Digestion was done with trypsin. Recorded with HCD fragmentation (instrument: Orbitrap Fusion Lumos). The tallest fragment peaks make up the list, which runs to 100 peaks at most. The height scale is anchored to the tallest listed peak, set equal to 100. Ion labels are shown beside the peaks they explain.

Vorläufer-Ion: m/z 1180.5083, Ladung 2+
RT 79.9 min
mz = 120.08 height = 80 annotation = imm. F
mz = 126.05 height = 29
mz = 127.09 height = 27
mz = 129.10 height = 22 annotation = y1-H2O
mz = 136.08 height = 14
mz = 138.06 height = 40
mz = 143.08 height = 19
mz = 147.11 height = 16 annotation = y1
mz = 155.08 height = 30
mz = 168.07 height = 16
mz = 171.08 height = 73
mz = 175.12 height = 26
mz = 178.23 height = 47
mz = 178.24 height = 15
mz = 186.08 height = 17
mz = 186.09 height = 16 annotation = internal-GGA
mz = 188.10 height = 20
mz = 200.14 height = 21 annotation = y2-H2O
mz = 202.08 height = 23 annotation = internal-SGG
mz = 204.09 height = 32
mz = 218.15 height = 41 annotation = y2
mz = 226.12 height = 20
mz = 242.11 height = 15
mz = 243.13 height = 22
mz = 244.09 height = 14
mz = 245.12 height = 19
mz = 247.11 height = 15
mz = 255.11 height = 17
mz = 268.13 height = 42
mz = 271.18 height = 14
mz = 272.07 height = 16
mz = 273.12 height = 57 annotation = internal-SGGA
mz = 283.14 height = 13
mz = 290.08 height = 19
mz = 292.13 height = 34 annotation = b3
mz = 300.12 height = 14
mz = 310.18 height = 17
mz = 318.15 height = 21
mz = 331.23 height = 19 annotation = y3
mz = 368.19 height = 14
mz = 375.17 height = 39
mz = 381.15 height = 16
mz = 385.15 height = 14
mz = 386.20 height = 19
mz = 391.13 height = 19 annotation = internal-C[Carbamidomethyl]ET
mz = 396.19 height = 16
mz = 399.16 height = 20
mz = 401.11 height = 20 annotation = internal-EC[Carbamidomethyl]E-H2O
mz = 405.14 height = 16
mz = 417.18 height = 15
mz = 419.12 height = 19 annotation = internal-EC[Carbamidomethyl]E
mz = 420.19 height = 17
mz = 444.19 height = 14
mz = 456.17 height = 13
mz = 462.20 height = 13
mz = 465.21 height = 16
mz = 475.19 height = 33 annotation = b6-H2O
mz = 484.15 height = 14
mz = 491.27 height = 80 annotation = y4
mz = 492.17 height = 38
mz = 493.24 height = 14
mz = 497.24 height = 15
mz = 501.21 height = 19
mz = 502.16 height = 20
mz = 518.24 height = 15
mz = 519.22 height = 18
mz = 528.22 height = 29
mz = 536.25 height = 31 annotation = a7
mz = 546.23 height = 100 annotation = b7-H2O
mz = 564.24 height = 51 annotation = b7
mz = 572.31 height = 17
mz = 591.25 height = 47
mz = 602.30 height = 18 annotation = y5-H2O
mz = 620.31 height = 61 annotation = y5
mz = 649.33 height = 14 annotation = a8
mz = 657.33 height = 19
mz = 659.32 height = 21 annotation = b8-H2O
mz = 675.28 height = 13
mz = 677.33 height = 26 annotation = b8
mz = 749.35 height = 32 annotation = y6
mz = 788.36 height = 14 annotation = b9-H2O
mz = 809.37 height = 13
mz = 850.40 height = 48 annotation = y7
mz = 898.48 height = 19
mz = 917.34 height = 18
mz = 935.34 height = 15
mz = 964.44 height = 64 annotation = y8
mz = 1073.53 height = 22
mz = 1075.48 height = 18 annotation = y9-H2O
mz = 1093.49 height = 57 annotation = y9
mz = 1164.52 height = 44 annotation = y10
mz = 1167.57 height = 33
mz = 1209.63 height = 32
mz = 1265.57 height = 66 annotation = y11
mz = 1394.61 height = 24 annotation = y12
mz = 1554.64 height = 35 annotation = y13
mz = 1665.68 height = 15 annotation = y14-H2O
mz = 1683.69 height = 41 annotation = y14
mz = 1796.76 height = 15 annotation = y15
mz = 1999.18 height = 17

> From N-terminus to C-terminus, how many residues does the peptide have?
It has 22 residues.

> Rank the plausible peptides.
SGFSGGAIEC[Carbamidomethyl]ETAENTEEC[Carbamidomethyl]IAK (99%)

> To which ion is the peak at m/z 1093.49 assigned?
The signal at m/z 1093.49 corresponds to y9, namely the last 9 residues (ENTEECIAK), charge 1+.

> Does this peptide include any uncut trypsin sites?
No missed sites.

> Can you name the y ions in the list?
y1, y2, y3, y4, y5, y6, y7, y8, y9, y10, y11, y12, y13, y14 and y15.